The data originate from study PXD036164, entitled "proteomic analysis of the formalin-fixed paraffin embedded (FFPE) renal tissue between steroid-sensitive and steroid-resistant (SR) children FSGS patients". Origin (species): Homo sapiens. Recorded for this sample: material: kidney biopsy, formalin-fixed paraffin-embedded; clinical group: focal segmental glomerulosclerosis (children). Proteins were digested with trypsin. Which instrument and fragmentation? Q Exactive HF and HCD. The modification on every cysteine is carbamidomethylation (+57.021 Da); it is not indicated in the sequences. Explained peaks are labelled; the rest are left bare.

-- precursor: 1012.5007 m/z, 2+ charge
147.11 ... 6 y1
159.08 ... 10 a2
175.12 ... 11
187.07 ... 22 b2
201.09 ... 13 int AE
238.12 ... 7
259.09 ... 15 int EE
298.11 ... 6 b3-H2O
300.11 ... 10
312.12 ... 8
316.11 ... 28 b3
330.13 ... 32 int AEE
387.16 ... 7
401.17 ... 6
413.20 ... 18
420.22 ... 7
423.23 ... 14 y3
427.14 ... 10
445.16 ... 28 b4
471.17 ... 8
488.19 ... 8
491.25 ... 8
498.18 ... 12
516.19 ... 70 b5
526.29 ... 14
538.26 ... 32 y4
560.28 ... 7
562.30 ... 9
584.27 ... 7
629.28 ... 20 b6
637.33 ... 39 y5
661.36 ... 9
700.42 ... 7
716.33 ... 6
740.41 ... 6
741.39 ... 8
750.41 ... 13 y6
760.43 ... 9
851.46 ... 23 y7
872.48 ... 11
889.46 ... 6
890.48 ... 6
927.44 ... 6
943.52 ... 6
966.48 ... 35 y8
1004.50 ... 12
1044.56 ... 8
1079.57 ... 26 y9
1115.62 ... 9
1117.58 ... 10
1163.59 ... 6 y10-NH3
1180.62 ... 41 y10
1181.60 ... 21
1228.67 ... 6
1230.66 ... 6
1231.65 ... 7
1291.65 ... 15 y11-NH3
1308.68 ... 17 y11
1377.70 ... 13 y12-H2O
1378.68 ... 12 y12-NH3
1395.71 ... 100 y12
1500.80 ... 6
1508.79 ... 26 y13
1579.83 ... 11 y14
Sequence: DAEEAISQTIDTIVDM[Dioxidation]IK
P(correct): 90%
Alternative assignments: none
Modified residues: dioxidation on M16
Calculated mass: 2022.9667 Da
Cleavages seen: 15 of 17
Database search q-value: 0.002
Precursor neutral mass: 2022.987 Da
Order not shown by the fragments: D1-A2, M16-I17